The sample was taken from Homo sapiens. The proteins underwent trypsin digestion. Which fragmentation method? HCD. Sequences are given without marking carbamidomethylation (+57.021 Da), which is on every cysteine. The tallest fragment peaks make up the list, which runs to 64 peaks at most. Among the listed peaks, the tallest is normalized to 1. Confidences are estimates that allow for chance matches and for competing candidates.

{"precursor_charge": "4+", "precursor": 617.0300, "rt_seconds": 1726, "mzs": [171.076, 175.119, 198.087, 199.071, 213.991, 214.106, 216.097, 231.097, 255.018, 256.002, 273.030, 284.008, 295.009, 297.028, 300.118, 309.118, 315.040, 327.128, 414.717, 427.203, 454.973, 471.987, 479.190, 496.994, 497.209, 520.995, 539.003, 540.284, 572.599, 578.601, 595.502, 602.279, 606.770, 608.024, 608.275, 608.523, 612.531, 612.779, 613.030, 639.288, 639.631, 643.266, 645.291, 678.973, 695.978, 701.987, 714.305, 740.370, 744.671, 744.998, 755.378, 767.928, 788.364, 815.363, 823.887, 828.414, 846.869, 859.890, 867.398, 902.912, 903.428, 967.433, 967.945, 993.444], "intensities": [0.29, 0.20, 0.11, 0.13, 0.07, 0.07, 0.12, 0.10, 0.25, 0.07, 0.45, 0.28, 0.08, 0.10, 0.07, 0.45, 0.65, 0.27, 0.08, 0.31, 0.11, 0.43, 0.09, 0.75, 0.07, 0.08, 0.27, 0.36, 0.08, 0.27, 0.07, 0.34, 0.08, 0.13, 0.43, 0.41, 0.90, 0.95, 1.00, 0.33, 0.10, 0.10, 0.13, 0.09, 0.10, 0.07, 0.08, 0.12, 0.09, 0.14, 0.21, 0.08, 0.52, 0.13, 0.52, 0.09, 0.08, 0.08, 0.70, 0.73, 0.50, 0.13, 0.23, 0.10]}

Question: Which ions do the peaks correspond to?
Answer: {"y1 +R": 175.119, "y3 +HD": 427.203, "y3++": 214.106, "y4 +L": 540.284, "y6 +SQ": 755.378, "y13++": 788.364, "y14++ +A": 823.887, "y15++ +S": 867.398, "y15+++": 578.601, "y16++ +A": 902.912, "y16+++": 602.279, "y17++ +E": 967.433, "y17+++": 645.291, "y18+++ +T": 678.973, "b2 +QS": 216.097, "y14-NH3++": 815.363, "b2-H2O": 198.087, "b2-NH3": 199.071, "b3-NH3": 327.128, "b6-H2O": 643.266, "b7-H2O": 714.305, "b16-H2O++": 846.869, "parent-H2O++++": 612.531, "parent-NH3++++": 612.779, "internal TE": 231.097, "parent-NH3++++ iso1": 613.030}

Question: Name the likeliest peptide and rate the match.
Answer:
1. QSQSTEASASNRFSNDSQLHDR (0.99)

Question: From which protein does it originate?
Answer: E3 ubiquitin-protein ligase RNF115 (RNF115, Q9Y4L5), residues 280 to 301.

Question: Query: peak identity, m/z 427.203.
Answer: Ion: y3. m/z: 427.203. Corresponds to the last 3 residues (HDR), charge 1+.